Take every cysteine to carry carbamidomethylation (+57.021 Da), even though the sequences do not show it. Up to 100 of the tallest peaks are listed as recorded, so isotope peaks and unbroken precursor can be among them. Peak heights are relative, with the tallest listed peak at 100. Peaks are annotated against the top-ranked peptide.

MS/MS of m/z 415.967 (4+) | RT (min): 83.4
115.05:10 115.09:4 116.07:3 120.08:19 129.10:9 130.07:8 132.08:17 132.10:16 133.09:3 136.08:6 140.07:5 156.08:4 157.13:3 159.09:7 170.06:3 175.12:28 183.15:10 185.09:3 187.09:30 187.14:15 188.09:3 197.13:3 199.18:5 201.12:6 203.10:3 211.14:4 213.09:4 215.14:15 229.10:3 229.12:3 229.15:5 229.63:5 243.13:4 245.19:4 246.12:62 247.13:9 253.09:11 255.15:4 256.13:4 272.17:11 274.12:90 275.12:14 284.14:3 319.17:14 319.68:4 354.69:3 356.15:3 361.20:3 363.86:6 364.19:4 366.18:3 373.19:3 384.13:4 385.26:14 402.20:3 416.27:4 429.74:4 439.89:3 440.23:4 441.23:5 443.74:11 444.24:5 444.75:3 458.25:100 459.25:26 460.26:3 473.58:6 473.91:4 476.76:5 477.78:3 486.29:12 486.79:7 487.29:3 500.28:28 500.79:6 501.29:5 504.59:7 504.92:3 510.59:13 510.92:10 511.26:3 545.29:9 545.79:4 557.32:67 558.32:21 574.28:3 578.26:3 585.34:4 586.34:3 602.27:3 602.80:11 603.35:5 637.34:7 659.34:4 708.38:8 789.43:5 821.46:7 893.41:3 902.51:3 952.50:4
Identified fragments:
175.12 → y1 +R
272.17 → y2 +P
385.26 → y3 +I
500.28 → y4 +D
637.34 → y5 +H
319.17 → y5(2+)
708.38 → y6 +A
354.69 → y6(2+)
821.46 → y7 +L
952.50 → y8 +M
476.76 → y8(2+)
545.29 → y9(2+) +H
363.86 → y9(3+)
602.80 → y10(2+) +D
402.20 → y10(3+)
659.34 → y11(2+) +L
439.89 → y11(3+)
473.58 → y12(3+) +T
243.13 → b2 +IE
255.15 → y2-17
215.14 → a2
366.18 → int LDH
384.13 → int DHM
319.68 → y5(2+) iso1
364.19 → y9(3+) iso1
473.91 → y12(3+) iso1
501.29 → y4 iso1
545.79 → y9(2+) iso1
Candidate sequences:
1. IETLDHMLAHDIPR, very strong, 99%
Elemental formula: C72H117N21O22S
Calculated monoisotopic mass: 1659.8403 Da
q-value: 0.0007
Protein match: Uncharacterized protein (NEMVEDRAFT_v1g158412, A7RGP8)
Species: Nematostella vectensis
Precursor neutral mass: 1659.839 Da

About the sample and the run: Species: Nematostella vectensis. Digest: trypsin. Spectra from Q Exactive, fragmentation method HCD.